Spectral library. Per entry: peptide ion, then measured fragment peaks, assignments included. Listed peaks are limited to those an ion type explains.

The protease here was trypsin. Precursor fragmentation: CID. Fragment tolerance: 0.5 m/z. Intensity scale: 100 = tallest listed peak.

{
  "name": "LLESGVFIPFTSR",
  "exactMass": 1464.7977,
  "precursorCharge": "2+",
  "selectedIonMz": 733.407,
  "mass_to_charge": [443.21, 500.22, 571.37, 581.28, 599.35, 600.37, 607.33, 608.33, 620.47, 718.39, 720.45, 721.42, 746.37, 831.45, 841.40, 842.42, 859.49, 860.50, 867.49, 868.50, 949.61, 966.55, 967.56, 1023.55, 1024.59, 1110.60, 1111.61, 1239.67, 1240.63],
  "rel_int": [3, 4, 6, 11, 27, 4, 100, 18, 6, 4, 33, 9, 10, 6, 14, 4, 47, 11, 78, 21, 3, 11, 5, 10, 4, 12, 6, 9, 2],
  "ann": ["b4", "b5", "a6", "b6-H2O", "b6", "b6 M+1", "y5", "y5 M+1", "y11++", "a7", "y6", "y6 M+1", "b7", "a8", "b8-H2O", "b8-H2O M+1", "b8", "b8 M+1", "y7", "y7 M+1", "y8-NH3", "y8", "y8 M+1", "y9", "y9 M+1", "y10", "y10 M+1", "y11", "y11 M+1"]
}
Estimated confidence: high

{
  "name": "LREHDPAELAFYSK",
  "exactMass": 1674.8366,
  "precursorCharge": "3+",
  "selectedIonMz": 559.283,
  "mass_to_charge": [326.23, 399.33, 410.39, 474.96, 513.47, 531.42, 544.47, 545.41, 615.38, 651.39, 652.41, 728.58, 756.55, 765.64, 857.52, 858.42, 1025.63, 1026.69],
  "rel_int": [57, 75, 38, 72, 100, 48, 26, 12, 30, 74, 23, 25, 20, 17, 23, 9, 28, 11],
  "ann": ["b5++", "b3", "b7++", "b8++", "y9++", "b9++", "y4", "y4 M+1", "y5", "b5", "b5 M+1", "y6", "b13-H2O++", "b13++", "y7", "y7 M+1", "y9", "y9 M+1"]
}
Estimated confidence: fairly high

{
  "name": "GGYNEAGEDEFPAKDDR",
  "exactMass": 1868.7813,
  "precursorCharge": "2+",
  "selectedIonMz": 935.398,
  "mass_to_charge": [290.08, 405.18, 504.32, 533.30, 547.22, 575.22, 592.29, 604.43, 675.61, 683.42, 701.34, 702.40, 730.98, 740.15, 760.29, 778.35, 797.13, 830.41, 848.45, 849.54, 875.38, 878.73, 893.31, 894.41, 926.47, 959.41, 977.49, 978.55, 1004.45, 1005.37, 1022.35, 1092.52, 1093.51, 1151.46, 1152.51, 1169.46, 1170.57, 1221.64, 1222.62, 1260.60, 1278.58, 1279.56, 1349.57, 1350.59, 1478.71, 1580.65, 1581.65, 1695.75, 1696.66],
  "rel_int": [24, 13, 5, 7, 6, 5, 6, 6, 8, 6, 100, 22, 8, 13, 6, 5, 29, 5, 58, 13, 9, 18, 21, 6, 18, 12, 54, 20, 5, 8, 6, 39, 12, 9, 12, 20, 7, 17, 8, 6, 62, 26, 34, 19, 7, 41, 27, 13, 13],
  "ann": ["y2", "y3", "b5-NH3", "y4", "y9++", "b6-NH3", "b6", "y5", "y12++", "y6-H2O", "y6", "y6 M+1", "y13-H2O++", "y13++", "b8-H2O", "b8", "y14++", "y7-H2O", "y7", "y7 M+1", "b9-H2O", "y15++", "b9", "b9 M+1", "parent-H2O++", "y8-H2O", "y8", "y8 M+1", "b10-H2O", "b10-NH3", "b10", "y9", "y9 M+1", "b11-H2O", "b11-NH3", "b11", "b11 M+1", "y10", "y10 M+1", "y11-H2O", "y11", "y11 M+1", "y12", "y12 M+1", "y13", "b15", "b15 M+1", "b16", "b16 M+1"]
}
Estimated confidence: high

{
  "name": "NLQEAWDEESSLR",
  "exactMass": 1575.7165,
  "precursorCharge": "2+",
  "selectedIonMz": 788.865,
  "mass_to_charge": [356.23, 375.25, 462.33, 485.39, 539.29, 556.22, 591.46, 666.55, 675.56, 720.43, 725.40, 726.43, 742.43, 743.43, 779.86, 817.45, 835.45, 836.56, 857.39, 858.48, 969.42, 1021.59, 1022.55, 1092.56, 1093.57, 1098.55, 1115.64, 1116.55, 1202.55, 1203.64, 1221.59, 1222.72, 1332.72, 1349.76, 1350.74, 1402.67],
  "rel_int": [15, 11, 18, 17, 14, 23, 11, 41, 70, 21, 17, 6, 26, 8, 14, 7, 80, 23, 11, 6, 5, 100, 43, 59, 25, 6, 10, 5, 5, 9, 49, 31, 6, 16, 14, 5],
  "ann": ["b3", "y3", "y4", "b4", "b5-NH3", "b5", "y5", "y11-H2O++", "y11++", "y6", "b6-NH3", "b6-NH3 M+1", "b6", "b6 M+1", "parent-H2O++", "y7-H2O", "y7", "y7 M+1", "b7", "b7 M+1", "b8-NH3", "y8", "y8 M+1", "y9", "y9 M+1", "b9-NH3", "b9", "b9 M+1", "b10", "y10-H2O", "y10", "y10 M+1", "y11-NH3", "y11", "y11 M+1", "b12"]
}
Estimated confidence: high

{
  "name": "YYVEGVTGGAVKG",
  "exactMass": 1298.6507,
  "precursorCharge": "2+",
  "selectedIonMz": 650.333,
  "mass_to_charge": [299.11, 327.13, 426.17, 431.24, 487.35, 488.31, 527.31, 555.38, 589.39, 612.24, 641.09, 688.46, 711.36, 745.44, 746.56, 812.43, 856.52, 857.55, 874.52, 875.55, 973.56, 974.58, 997.63, 1096.59, 1097.63],
  "rel_int": [47, 42, 19, 8, 10, 26, 12, 24, 45, 11, 53, 14, 47, 80, 9, 16, 22, 9, 86, 8, 100, 18, 11, 58, 14],
  "ann": ["a2", "b2", "b3", "y5", "y11++", "y6", "a4", "b4", "y7", "b5", "parent-H2O++", "y8", "b6", "y9", "y9 M+1", "b7", "y10-H2O", "y10-H2O M+1", "y10", "y10 M+1", "y11", "y11 M+1", "b10", "b11", "b11 M+1"]
}
Estimated confidence: high